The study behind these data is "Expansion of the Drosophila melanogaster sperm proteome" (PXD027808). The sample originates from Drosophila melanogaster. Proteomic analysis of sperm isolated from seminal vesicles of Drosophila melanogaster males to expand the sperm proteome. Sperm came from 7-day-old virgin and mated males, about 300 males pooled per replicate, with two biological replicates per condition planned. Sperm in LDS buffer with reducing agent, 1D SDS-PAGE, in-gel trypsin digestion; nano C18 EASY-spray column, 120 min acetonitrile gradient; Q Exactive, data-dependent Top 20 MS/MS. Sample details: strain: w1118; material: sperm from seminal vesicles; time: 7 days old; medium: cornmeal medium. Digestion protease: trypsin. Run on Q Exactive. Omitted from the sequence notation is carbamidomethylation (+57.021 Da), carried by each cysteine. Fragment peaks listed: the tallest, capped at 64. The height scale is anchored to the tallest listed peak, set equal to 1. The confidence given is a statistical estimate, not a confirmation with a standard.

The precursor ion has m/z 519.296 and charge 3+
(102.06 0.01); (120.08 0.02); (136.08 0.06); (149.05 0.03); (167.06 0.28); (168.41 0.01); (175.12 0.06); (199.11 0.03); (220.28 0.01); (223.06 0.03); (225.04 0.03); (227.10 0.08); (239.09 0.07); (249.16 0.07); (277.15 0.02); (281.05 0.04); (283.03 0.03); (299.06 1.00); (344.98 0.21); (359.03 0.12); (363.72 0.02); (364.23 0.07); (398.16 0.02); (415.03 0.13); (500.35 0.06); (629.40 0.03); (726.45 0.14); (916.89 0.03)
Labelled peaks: 175.12 -> y1+ +R; 500.35 -> y4+ +IVL; 629.40 -> y5+ +E; 726.45 -> y6+ +P; 363.72 -> y6++; 277.15 -> b2+ +LY; 249.16 -> a2+; 102.06 -> E immonium; 136.08 -> Y immonium
Match: LYVDLPEPEIVLR
How sure: 0.90
Monoisotopic mass: 1554.8657 Da
Share of listed intensity explained: 18%
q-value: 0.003
From protein: Dynein, axonemal, heavy chain 3, isoform D (Dnah3, Q9VZ77)
Protein positions: 1848-1860
Order not fixed by the main ion series: L1-Y2, V3-E7, I10-L12